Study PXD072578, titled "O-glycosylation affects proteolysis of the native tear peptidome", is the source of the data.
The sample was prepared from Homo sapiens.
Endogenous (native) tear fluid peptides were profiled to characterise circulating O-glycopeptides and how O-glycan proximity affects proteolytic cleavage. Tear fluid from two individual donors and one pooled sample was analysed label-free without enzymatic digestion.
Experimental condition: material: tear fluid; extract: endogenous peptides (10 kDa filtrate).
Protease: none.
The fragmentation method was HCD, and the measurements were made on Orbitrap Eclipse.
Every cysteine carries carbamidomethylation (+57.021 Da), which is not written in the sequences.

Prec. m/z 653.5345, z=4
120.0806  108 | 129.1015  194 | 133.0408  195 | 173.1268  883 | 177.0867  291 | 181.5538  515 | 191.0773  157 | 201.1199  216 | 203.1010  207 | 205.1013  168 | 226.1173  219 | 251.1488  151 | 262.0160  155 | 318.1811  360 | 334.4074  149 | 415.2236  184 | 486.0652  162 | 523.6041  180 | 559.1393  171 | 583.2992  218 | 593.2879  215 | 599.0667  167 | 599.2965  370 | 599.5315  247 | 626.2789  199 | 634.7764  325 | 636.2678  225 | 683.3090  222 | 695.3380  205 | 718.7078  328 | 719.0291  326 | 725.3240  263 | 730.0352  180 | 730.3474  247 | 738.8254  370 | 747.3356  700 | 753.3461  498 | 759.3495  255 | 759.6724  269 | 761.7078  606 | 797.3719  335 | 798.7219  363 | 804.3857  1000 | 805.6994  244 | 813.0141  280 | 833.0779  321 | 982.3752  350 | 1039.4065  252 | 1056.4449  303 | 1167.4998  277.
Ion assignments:
y2 +SA	177.0867
b4	593.2879
b7 +CND	982.3752
b8 +G	1039.4065
b9 +K	1167.4998
b10++ +T	634.7764
b11++ +P	683.3090
b13++ +GA	747.3356
b13-NH3++	738.8254
internal PGA	226.1173
Best hit: SRYWCNDGKTPGAVNACHLSCSA (confidence 0.90)
Chemical formula: C107H163N35O36S3
Monoisotopic mass: 2610.1162 Da
Precursor error: -2.8 ppm
Share of listed intensity explained: 22%
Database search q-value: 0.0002
Protein match: Lysozyme C (LYZ, P61626)
Residues: 79-101
Residues the ladder does not order: S1-W4, C5-D7, G12-A13, V14-C21, S22-A23